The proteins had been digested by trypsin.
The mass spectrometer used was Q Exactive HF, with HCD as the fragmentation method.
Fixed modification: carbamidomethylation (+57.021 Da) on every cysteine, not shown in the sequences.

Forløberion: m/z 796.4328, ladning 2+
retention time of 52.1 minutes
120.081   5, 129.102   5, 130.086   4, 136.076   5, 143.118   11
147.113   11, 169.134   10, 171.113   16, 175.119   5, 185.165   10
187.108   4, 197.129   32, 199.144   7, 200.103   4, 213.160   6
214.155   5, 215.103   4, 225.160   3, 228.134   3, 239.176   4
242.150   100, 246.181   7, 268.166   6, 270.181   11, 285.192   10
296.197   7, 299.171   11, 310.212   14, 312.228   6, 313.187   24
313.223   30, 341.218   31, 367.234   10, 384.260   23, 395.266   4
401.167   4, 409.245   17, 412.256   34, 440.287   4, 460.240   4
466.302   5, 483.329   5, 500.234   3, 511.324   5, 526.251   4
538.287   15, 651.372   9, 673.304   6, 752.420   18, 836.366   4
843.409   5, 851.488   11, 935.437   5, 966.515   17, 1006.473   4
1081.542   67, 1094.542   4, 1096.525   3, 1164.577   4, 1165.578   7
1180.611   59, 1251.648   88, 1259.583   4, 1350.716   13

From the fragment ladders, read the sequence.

The neutral mass is 1590.851 Da for the 2+ precursor at m/z 796.4328.

y ions in order from the C-terminus, measured from water plus a proton (19.018):
y1 147.113: +128.095 = K
y2 246.181: +99.068 = V
y3 409.245: +163.064 = Y
y4 538.287: +129.042 = E
y5 651.372: +113.085 = L/I
y6 752.420: +101.048 = T
y7 851.488: +99.068 = V
y8 966.515: +115.027 = D
y9 1081.542: +115.027 = D
y10 1180.611: +99.069 = V
y11 1251.648: +71.037 = A
y12 1350.716: +99.068 = V
Last y -> MH+ (whole peptide): 241.14 = possibly L/I + Q

Here is the b series, read from the N-terminus and starting from a proton (1.007):
b 242.150: +241.143 = possibly L/I + Q
b 341.218: +99.068 = V
b 412.256: +71.038 = A
b 511.324: +99.068 = V

From these steps alone: <241.143>VAVDDVTLEYVK. Each L may be isoleucine.

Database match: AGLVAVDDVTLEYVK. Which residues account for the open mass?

The gap of 241.143 is AGL, calculated 241.143.
Whole peptide: calculated 1590.850 Da, measured 1590.851.

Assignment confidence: high
Peak annotations:
242.150: b3
1251.648: y11
1081.542: y9
1180.611: y10
412.256: b5
341.218: b4
313.223: a4
384.260: a5
752.420: y6
966.515: y8
409.245: y3
171.113: GL internal
538.287: y4
1350.716: y12
270.181: GLV internal
851.488: y7
147.113: y1
143.118: GL-CO internal
185.165: LV-CO internal
651.372: y5
246.181: y2
213.160: LV internal
511.324: b6
483.329: a6
136.076: immonium Y
214.155: a3
129.102: y1-H2O
130.086: y1-NH3
401.167: AVDD internal
187.108: VD-CO internal
215.103: VD internal